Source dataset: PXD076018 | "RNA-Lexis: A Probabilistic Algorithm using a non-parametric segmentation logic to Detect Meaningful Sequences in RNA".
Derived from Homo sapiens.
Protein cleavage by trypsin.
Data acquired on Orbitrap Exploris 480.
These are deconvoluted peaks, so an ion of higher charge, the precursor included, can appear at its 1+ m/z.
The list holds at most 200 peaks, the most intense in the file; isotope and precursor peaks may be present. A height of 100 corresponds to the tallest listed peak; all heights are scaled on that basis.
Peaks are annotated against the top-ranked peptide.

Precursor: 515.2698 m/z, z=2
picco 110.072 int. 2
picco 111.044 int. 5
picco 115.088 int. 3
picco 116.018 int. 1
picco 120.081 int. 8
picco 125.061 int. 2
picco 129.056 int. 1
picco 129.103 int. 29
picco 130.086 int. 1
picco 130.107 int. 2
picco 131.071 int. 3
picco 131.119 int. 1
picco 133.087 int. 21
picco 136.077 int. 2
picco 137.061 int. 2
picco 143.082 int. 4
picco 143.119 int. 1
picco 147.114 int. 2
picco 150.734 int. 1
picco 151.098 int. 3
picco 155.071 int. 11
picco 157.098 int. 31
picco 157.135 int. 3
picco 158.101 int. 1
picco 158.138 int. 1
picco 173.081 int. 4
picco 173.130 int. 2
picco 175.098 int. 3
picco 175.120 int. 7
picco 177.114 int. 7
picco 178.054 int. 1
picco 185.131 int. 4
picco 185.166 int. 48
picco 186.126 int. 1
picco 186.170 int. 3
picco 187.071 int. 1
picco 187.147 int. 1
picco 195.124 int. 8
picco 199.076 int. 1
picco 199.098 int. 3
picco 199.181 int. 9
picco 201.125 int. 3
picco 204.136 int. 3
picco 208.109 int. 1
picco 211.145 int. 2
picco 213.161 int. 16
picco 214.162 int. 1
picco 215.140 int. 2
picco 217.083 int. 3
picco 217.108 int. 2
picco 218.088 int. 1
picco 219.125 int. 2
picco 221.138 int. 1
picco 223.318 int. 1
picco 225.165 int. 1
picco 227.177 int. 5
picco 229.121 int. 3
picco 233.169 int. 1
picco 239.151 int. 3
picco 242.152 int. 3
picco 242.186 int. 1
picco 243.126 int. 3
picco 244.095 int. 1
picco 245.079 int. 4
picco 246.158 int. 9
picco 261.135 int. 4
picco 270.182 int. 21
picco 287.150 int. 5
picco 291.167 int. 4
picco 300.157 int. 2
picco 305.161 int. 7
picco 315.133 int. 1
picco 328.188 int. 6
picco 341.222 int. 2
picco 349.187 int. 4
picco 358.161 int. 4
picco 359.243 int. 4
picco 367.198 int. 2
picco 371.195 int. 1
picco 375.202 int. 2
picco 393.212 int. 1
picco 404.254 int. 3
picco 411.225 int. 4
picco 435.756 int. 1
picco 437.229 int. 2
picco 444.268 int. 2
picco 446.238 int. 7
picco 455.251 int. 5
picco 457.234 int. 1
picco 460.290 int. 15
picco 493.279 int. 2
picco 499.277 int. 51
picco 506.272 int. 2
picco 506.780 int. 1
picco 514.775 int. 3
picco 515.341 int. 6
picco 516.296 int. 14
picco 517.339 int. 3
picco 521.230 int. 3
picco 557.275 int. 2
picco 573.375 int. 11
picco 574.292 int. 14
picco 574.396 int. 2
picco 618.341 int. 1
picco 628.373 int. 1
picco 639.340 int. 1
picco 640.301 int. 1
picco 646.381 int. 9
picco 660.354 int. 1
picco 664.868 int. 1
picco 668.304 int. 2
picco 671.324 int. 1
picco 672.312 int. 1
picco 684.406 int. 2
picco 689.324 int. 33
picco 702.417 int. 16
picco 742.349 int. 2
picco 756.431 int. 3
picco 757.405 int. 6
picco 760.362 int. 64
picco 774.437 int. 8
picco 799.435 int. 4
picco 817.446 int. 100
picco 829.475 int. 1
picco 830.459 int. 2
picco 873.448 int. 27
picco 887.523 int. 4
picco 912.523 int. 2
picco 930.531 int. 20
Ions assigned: 129.103 [a1], 130.107 [a1 13C], 157.098 [b1], 158.101 [b1 13C], 175.120 [y1], 242.186 [a2], 246.158 [y2], 270.182 [b2], 300.157 [LAD internal], 315.133 [ADQ internal], 341.222 [b3], 375.202 [y3], 437.229 [y8++], 446.238 [y4], 506.272 [precursor-H2O++], 557.275 [y5-NH3], 574.292 [y5], 689.324 [y6], 742.349 [y7-H2O], 760.362 [y7], 873.448 [y8]
Rank 1: [Carbamyl]-LLADQAEAR, probability 80%
Measured neutral mass: 1028.525 Da